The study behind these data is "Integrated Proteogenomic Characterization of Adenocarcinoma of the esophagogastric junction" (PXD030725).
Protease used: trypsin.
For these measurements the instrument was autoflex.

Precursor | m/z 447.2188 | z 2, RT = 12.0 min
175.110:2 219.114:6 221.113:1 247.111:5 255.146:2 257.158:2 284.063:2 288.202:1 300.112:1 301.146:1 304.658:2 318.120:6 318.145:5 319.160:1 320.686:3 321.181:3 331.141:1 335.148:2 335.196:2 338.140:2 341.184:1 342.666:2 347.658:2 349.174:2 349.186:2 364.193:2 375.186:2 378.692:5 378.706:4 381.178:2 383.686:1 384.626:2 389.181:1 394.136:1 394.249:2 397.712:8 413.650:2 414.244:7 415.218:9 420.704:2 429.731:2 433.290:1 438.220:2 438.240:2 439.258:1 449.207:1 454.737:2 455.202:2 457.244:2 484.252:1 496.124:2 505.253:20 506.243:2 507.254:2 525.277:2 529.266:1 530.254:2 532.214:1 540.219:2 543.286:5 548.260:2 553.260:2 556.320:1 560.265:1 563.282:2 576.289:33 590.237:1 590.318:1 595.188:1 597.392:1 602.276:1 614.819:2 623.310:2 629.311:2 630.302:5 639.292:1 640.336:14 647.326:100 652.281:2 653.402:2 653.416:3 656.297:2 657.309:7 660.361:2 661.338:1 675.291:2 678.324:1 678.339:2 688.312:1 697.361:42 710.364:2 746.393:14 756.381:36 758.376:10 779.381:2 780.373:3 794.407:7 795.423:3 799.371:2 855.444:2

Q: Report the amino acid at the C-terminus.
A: Arginine [R].

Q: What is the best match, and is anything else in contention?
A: M[+15.9949]VAAGIC[+57.0215]R (99%)

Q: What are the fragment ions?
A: 219.114 [a2] | 247.111 [b2] | 318.120 [y2-17] | 318.145 [b3] | 331.141 [internal GIC[+57.0215]] | 335.148 [y2] | 389.181 [b4] | 415.218 [parent-64^2+] | 505.253 [y4] | 576.289 [y5] | 630.302 [y6-17] | 647.326 [y6] | 746.393 [y7]
Probably co-isolated: VPGPEAAPR/2 at m/z 447.24, with 414.244 [y4] | 543.286 [y5] | 640.336 [y6] | 697.361 [y7] | 794.407 [y8]